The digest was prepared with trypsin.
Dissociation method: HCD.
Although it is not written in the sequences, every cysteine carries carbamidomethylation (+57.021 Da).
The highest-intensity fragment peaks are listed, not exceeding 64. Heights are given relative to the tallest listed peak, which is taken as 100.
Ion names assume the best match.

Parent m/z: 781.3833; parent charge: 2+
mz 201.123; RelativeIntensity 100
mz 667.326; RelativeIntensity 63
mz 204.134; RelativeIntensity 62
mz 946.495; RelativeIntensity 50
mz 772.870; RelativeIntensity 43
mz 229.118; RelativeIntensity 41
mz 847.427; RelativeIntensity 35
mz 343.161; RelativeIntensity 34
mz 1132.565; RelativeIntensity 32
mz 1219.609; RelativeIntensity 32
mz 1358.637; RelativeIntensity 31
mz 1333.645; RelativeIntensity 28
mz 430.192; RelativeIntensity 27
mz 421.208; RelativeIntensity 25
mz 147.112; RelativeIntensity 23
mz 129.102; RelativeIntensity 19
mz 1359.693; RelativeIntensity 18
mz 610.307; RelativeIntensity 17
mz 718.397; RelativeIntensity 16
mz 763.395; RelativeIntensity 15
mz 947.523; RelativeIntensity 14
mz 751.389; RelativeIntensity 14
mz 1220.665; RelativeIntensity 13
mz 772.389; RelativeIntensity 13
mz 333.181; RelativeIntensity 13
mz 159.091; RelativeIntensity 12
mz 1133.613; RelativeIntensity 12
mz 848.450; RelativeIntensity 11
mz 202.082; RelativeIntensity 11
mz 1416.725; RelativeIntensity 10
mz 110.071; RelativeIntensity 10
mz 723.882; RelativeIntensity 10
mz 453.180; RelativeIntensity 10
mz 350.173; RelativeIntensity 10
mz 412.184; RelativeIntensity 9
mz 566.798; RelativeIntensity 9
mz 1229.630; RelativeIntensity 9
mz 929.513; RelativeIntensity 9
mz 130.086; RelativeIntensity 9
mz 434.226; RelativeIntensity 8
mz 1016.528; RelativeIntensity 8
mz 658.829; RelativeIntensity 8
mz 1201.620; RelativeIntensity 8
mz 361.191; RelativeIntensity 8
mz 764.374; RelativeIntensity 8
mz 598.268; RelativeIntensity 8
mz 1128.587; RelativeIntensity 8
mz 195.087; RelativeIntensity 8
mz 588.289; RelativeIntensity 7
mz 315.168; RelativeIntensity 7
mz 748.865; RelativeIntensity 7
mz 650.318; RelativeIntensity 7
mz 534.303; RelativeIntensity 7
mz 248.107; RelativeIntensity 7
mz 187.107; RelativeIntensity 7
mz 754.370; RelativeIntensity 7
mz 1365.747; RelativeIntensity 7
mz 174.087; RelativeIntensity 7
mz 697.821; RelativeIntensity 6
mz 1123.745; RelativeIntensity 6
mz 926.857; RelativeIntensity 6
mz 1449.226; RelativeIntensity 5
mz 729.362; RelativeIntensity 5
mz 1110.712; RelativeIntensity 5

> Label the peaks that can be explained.
147.112: y1
204.134: y2
333.181: y3
434.226: y4
718.397: y6
847.427: y7
946.495: y8
1132.565: y9
566.798: y9²⁺
1219.609: y10
610.307: y10²⁺
1333.645: y11
667.326: y11²⁺
723.882: y12²⁺
229.118: b2
343.161: b3
430.192: b4
1358.637: b11
129.102: y1-H2O
130.086: y1-NH3
187.107: y2-NH3
412.184: b4-H2O
598.268: b5-H2O
201.123: a2
315.168: a3
772.389: prec-H2O²⁺
772.870: prec-NH3²⁺
174.087: int. NS-CO
202.082: int. NS
159.091: W immonium

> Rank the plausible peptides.
- DINSWVERQTEGK - almost certain

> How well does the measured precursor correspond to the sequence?
The computed m/z is 781.3839; the error is therefore -0.8 ppm.

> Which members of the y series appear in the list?
y1, y2, y3, y4, y6, y7, y8, y9, y10, y11 and y12.

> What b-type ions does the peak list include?
b2, b3, b4 and b11.